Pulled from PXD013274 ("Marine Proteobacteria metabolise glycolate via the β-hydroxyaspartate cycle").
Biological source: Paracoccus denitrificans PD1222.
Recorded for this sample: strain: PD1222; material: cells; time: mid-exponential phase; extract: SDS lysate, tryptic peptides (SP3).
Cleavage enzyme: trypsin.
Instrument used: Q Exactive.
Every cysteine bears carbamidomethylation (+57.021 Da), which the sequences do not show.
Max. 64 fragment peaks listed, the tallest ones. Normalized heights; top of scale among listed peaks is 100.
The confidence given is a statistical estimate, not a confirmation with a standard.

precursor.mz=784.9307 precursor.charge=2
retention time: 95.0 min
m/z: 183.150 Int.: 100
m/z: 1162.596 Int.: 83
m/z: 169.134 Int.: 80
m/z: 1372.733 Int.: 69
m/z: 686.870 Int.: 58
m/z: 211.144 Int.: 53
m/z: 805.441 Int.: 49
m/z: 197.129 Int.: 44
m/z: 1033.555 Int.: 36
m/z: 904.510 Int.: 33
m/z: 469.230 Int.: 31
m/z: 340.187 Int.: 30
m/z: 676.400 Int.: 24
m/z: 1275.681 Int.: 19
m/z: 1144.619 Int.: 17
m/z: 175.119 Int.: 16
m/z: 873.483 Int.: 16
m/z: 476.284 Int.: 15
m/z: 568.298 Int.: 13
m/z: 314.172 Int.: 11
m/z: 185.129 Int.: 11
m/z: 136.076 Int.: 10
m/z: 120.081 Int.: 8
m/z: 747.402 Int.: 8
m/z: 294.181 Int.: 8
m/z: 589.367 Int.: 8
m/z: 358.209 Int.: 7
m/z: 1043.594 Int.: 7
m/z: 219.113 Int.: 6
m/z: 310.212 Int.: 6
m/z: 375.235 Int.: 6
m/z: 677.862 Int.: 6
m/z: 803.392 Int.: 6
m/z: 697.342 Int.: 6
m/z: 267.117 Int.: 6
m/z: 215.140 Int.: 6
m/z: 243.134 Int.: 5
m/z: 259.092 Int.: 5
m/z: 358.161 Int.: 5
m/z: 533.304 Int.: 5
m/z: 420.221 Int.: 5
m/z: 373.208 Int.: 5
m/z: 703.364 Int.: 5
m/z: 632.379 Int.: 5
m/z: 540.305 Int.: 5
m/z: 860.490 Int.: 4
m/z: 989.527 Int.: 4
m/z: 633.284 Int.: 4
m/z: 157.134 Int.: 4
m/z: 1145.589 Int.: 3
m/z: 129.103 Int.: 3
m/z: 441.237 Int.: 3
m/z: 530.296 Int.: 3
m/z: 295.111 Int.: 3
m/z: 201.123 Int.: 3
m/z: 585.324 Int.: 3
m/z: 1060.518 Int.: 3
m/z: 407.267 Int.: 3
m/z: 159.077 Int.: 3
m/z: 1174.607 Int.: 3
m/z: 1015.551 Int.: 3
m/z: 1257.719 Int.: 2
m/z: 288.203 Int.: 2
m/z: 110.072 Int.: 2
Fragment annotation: 169.13 -> a2, 175.12 -> y1, 183.15 -> int PI-CO, 197.13 -> b2, 201.12 -> int SI, 211.14 -> int PI, 215.14 -> int IT, 243.13 -> int IE, 259.09 -> int EE, 288.20 -> y2, 294.18 -> b3, 310.21 -> int VPI, 340.19 -> int PIE, 358.16 -> int EEV, 358.21 -> y3-NH3, 375.24 -> y3, 407.27 -> b4, 469.23 -> int PIEE, 476.28 -> y4, 568.30 -> int PIEEV, 589.37 -> y5, 676.40 -> y6, 677.86 -> y12-H2O^2+, 686.87 -> y12^2+, 697.34 -> int PIEEVE, 805.44 -> y7, 904.51 -> y8, 1015.55 -> y9-H2O, 1033.56 -> y9, 1162.60 -> y10, 1275.68 -> y11, 1372.73 -> y12
Assignment: PVPIEEVESITSIR, very high, 99%
Calculated monoisotopic mass: 1567.8457 Da
Mass error: +0.7 ppm
Explained intensity: 82%
Bond coverage: 12 of 13
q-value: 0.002
From protein: Glutamate synthase [NADPH] large chain (Pden_0488, A1AZA6)
Position in protein: 870-883
Protein's organism: Paracoccus denitrificans
Observed mass: 1567.847 Da